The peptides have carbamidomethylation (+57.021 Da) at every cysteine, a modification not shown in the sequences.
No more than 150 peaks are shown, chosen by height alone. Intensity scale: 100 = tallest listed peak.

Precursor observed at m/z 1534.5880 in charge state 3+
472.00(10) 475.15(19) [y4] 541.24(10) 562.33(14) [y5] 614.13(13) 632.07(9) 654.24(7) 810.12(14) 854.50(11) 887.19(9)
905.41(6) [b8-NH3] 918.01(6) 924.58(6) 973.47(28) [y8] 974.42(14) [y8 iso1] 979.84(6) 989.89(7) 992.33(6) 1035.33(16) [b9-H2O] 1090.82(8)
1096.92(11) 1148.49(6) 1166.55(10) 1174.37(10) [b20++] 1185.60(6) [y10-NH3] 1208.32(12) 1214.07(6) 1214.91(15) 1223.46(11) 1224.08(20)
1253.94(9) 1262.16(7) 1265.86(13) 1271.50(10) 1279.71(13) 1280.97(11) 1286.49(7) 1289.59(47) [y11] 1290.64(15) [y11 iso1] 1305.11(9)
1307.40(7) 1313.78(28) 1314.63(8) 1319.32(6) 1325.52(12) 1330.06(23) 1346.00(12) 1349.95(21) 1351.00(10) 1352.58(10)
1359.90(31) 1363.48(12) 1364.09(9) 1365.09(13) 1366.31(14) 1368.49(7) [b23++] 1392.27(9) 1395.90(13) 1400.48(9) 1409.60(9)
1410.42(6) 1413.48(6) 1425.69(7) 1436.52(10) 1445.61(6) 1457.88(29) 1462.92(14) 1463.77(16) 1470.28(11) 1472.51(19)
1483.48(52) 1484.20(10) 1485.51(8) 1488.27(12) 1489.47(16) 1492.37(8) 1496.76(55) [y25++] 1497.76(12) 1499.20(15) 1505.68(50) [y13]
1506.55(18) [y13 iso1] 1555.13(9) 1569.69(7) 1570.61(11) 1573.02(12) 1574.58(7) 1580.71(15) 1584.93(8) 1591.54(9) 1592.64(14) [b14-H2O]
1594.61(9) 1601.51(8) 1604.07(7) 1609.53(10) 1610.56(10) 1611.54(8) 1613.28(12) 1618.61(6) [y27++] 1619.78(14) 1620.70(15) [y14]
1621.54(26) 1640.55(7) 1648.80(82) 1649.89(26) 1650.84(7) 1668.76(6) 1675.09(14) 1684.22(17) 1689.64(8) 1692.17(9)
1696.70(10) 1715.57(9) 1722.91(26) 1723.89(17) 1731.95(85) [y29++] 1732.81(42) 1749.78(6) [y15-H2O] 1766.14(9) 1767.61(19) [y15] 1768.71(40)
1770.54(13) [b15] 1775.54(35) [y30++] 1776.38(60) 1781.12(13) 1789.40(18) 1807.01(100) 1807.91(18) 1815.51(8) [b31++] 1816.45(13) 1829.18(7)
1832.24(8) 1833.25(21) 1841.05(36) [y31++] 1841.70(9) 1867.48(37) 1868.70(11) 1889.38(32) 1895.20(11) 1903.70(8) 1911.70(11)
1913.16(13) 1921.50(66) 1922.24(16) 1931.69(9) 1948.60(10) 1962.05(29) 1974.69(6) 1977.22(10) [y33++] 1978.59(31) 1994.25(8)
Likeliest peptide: QSGSECICMSPEEDCSHHSEDLCVFDTDSNDYFTSPACK - 0.90
Modifications: only the fixed ones
Calculated monoisotopic mass: 4600.7440 Da
Precursor error: -0.4 ppm
Bond coverage: 16 of 38
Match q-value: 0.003
Taxon: Homo sapiens
Stretches of unproven order: Q1-C6, I7-C8, P11-E12, E13-D14, S16-E20, D21-C23, T27-D28, S29-D31, Y32-T34, P36-K39

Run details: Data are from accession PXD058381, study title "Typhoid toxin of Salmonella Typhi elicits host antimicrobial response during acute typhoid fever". Material from Homo sapiens was analysed. Experimental condition: material: blood plasma, immunodepleted of 14 abundant proteins. The sample was digested using trypsin. Fragmentation by CID; spectra measured on LTQ Orbitrap Elite. The fragment scans are low resolution (about ±0.5 m/z).